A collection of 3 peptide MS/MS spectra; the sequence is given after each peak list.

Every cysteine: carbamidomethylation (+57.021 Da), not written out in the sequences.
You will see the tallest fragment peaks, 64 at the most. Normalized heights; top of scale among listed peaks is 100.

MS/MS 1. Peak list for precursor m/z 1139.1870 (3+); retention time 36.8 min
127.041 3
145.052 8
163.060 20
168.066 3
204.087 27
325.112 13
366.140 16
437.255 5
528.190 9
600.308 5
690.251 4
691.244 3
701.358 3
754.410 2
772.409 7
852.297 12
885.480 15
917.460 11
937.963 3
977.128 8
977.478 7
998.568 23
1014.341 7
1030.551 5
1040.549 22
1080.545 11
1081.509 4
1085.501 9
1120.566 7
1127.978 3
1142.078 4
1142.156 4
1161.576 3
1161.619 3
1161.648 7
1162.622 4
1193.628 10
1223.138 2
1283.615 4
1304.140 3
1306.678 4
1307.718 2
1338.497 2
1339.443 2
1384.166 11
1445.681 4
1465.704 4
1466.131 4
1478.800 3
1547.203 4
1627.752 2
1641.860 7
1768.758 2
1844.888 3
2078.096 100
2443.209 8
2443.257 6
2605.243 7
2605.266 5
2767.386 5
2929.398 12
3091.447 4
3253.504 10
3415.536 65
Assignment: LSHVYTAIIYPN[Glycan:HexNAc2Hex7]NTLR, probability 90%
Precursor error: +1.6 ppm
Assigned peaks:
- 2078.096: Y1
- 3415.536: precursor
- 204.087: HexNAc oxonium
- 998.568: b9
- 366.140: HexHexNAc oxonium
- 885.480: b8
- 1384.166: Y5²⁺
- 528.190: Hex2HexNAc oxonium
- 2443.209: Y3
- 772.409: b7
- 437.255: b4
- 600.308: b5
- 2605.266: Y4
- 168.066: HexNAc-2H2O oxonium
- 701.358: b6
- 1161.619: b10

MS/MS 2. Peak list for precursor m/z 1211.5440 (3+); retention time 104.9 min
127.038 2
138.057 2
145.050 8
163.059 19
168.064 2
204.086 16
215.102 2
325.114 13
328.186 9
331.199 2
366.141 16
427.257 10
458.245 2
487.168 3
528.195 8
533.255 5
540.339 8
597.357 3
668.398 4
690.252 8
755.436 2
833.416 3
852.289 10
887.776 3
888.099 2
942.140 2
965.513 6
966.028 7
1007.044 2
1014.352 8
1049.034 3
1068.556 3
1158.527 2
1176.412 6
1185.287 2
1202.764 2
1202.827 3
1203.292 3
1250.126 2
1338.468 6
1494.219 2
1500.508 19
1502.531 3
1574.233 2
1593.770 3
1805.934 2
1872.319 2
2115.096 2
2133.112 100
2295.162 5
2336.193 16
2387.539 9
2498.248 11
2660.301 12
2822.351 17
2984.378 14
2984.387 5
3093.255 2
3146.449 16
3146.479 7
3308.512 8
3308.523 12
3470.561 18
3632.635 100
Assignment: DVIVLGASN[Glycan:HexNAc2Hex8]FTELISSHK, probability 90%
Precursor error: +2.2 ppm
Assigned peaks:
- 2133.112: Y1
- 2822.351: Y5
- 366.141: HexHexNAc oxonium
- 204.086: HexNAc oxonium
- 2336.193: Y2
- 2660.301: Y4
- 2498.248: Y3
- 427.257: b4
- 328.186: b3
- 528.195: Hex2HexNAc oxonium
- 540.339: b5
- 965.513: Y0²⁺
- 668.398: b7
- 833.416: Y3³⁺
- 597.357: b6
- 168.064: HexNAc-2H2O oxonium
- 755.436: b8
- 215.102: b2
- 138.057: HexNAc fragment oxonium

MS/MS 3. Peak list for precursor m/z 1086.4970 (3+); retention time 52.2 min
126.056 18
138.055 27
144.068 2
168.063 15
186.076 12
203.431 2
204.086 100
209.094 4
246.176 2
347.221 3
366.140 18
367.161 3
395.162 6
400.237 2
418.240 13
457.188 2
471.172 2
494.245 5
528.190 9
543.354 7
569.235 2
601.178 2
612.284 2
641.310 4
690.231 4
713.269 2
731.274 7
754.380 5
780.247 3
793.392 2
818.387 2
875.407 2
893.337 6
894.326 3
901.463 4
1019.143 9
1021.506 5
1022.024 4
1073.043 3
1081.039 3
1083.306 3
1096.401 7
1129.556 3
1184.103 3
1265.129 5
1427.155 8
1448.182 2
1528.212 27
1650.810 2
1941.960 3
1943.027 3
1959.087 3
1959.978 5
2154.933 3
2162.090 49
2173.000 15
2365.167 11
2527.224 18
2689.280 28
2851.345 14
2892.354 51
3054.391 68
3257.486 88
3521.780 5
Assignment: DAAHVFLFNN[Glycan:HexNAc4Hex3]GTEPVTVK, probability 90%
Precursor error: +1.1 ppm
Assigned peaks:
- 204.086: HexNAc oxonium
- 3257.486: precursor
- 2162.090: Y1
- 2689.280: Y4
- 138.055: HexNAc fragment oxonium
- 366.140: HexHexNAc oxonium
- 2527.224: Y3
- 168.063: HexNAc-2H2O oxonium
- 2851.345: Y5
- 186.076: HexNAc-H2O oxonium
- 2365.167: Y2
- 528.190: Hex2HexNAc oxonium
- 543.354: y5
- 395.162: b4
- 754.380: b7
- 494.245: b5
- 641.310: b6
- 901.463: b8
- 1129.556: b10
- 144.068: HexNAc fragment oxonium
- 246.176: y2

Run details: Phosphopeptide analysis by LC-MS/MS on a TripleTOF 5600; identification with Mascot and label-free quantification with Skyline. Conditions of this sample: organism: Physcomitrella patens. The protease here was trypsin. Spectra from TripleTOF 5600.